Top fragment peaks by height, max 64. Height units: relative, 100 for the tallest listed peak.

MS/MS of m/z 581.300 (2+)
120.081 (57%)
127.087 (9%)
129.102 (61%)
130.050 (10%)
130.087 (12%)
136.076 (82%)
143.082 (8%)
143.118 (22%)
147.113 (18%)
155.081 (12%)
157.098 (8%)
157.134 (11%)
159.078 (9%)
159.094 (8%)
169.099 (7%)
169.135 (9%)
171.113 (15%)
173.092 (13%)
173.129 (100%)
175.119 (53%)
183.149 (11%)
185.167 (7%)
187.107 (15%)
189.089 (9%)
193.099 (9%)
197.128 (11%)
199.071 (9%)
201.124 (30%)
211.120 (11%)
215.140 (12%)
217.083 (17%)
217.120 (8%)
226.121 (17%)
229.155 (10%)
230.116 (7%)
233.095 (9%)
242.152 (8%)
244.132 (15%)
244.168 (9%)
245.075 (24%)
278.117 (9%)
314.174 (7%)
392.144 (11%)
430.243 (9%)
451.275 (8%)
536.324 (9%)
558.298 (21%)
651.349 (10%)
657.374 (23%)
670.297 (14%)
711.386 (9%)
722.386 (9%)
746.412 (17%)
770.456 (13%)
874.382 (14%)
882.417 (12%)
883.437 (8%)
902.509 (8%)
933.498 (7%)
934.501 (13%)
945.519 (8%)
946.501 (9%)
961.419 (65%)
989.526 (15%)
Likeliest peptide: DEFLVQASPR
Confidence: firm, 99%
Modified residues: none; Formula: C51H80N14O17; Calculated monoisotopic mass: 1160.5826 Da; Explained intensity: 21%; Cleavages seen: 6 of 9; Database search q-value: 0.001
Assignments:
- y_1 +R, 175.119
- y_4 +ASP, 430.243
- y_5 +Q, 558.298
- y_6 +V, 657.374
- y_7 +L, 770.456
- b_2 +DE, 245.075
- b_3 +F, 392.144
- a_2, 217.083
- F immonium, 120.081

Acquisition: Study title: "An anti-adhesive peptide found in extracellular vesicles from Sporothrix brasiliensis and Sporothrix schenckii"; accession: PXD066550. Sample origin: Sporothrix sp. Digestion protease: trypsin. Tandem mass spectra were obtained on Orbitrap Exploris 480 by means of HCD fragmentation.